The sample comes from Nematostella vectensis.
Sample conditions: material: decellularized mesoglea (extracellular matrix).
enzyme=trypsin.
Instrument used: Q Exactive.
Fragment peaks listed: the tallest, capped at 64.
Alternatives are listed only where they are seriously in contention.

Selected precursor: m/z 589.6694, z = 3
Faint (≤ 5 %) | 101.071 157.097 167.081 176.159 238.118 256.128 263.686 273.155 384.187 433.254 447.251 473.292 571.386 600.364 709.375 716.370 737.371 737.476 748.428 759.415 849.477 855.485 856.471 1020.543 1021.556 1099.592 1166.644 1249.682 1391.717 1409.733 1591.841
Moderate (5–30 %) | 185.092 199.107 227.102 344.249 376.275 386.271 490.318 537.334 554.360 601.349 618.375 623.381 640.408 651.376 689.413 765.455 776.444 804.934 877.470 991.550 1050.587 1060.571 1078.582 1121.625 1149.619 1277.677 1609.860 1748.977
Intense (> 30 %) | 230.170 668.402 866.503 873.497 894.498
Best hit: (tmt)-RPANPEPSAQNK(tmt), probability 99%
Modified residues: a TMT 6/10/11-plex tag on the N-terminus and a TMT 6/10/11-plex tag on K12; Chemical formula: C70[13C]8H129N21[15N]2O23; Calculated mass: 1765.9841 Da; Precursor error: +1.3 ppm; Share of listed intensity explained: 87%; Source protein: Ars2/serrate-like protein (NEMVEDRAFT_v1g239938, A7RQB5); Location: 1061-1072; Protein's organism: Nematostella vectensis; Residues the ladder does not order: P2-A3
Labelled peaks: [(101.071, "Q immonium"), (157.097, "int. PS-28"), (167.081, "int. PS-18"), (185.092, "int. PS"), (199.107, "int. PE-28"), (227.102, "int. PE"), (230.170, "intact tag"), (238.118, "int. PSA-18"), (256.128, "int. PSA"), (376.275, "y1"), (384.187, "int. PSAQ"), (386.271, "b1"), (473.292, "y2-17"), (490.318, "y2"), (537.334, "b3-17"), (554.360, "b3"), (600.364, "y3-18"), (601.349, "y3-17"), (618.375, "y3"), (640.408, "a4"), (651.376, "b4-17"), (668.402, "b4"), (689.413, "y4"), (748.428, "b5-17"), (759.415, "y5-17"), (765.455, "b5"), (776.444, "y5"), (855.485, "y6-18"), (856.471, "y6-17"), (866.503, "a6"), (873.497, "y6"), (877.470, "b6-17"), (894.498, "b6"), (991.550, "b7"), (1050.587, "a8"), (1060.571, "b8-18"), (1078.582, "b8"), (1099.592, "y8"), (1121.625, "a9"), (1149.619, "b9"), (1249.682, "a10"), (1277.677, "b10"), (1391.717, "b11")]